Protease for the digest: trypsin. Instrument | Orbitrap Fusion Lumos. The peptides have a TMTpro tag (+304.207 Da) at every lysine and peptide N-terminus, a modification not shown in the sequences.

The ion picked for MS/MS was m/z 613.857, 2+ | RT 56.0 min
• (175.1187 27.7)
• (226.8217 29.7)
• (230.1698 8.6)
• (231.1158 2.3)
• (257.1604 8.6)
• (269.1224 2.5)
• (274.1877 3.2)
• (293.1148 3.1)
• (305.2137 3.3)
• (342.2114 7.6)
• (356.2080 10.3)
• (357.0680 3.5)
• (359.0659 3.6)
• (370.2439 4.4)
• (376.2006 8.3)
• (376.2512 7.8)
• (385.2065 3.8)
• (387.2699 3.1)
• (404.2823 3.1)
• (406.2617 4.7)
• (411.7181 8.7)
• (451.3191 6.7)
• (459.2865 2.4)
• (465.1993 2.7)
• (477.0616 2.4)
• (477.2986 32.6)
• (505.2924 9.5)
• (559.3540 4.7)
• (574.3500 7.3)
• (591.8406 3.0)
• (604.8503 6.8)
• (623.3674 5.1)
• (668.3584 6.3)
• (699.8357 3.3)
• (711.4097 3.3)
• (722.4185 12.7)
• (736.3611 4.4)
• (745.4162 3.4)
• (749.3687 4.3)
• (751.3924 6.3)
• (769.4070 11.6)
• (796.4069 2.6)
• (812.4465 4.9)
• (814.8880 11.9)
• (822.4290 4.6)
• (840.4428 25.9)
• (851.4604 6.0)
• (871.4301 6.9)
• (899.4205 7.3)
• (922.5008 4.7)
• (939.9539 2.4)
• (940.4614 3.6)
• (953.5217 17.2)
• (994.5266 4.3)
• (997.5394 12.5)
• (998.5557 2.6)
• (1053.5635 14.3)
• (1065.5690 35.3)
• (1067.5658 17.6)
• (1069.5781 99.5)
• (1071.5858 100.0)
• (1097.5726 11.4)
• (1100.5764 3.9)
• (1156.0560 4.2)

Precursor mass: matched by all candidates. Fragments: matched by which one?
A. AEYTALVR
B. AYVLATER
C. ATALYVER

Answer A: AEYTALVR.

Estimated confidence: high
Ions assigned:
- a2, 477.2986
- y1, 175.1187
- b5, 840.4428
- b6, 953.5217
- y6, 722.4185
- b4, 769.4070
- b2, 505.2924
- y2-NH3, 257.1604
- b1, 376.2512
- p-H2O^2, 604.8503
- b3, 668.3584
- b4-H2O, 751.3924
- y7, 851.4604
- a5, 812.4465
- y5, 559.3540
- b5-H2O, 822.4290
- y3-NH3, 370.2439
- intact tag, 305.2137
- y2, 274.1877
- y3, 387.2699
- int EYTA, 465.1993